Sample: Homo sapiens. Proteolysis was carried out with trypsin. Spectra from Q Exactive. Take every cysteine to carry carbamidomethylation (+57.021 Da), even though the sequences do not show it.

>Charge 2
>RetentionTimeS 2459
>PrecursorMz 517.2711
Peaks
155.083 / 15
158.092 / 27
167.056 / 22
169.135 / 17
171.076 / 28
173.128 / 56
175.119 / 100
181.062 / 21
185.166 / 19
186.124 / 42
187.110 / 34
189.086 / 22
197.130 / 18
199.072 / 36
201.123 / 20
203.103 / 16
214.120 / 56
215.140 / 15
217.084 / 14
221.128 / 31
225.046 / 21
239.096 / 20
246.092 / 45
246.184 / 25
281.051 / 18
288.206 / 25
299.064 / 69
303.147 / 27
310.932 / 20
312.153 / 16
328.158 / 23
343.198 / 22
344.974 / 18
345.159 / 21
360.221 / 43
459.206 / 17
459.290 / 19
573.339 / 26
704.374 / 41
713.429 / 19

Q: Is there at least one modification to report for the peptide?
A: The answer is no.

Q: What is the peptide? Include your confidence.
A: ESIMNVNVK (prob. 0.99)

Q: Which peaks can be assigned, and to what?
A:
- 189.086: a2
- 199.072: b2-H2O
- 217.084: b2
- 246.184: y2
- 312.153: b3-H2O
- 343.198: y3-NH3
- 345.159: internal-MNV
- 360.221: y3
- 459.206: internal-MNVN
- 459.290: y4
- 573.339: y5
- 704.374: y6

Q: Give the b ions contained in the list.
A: b2.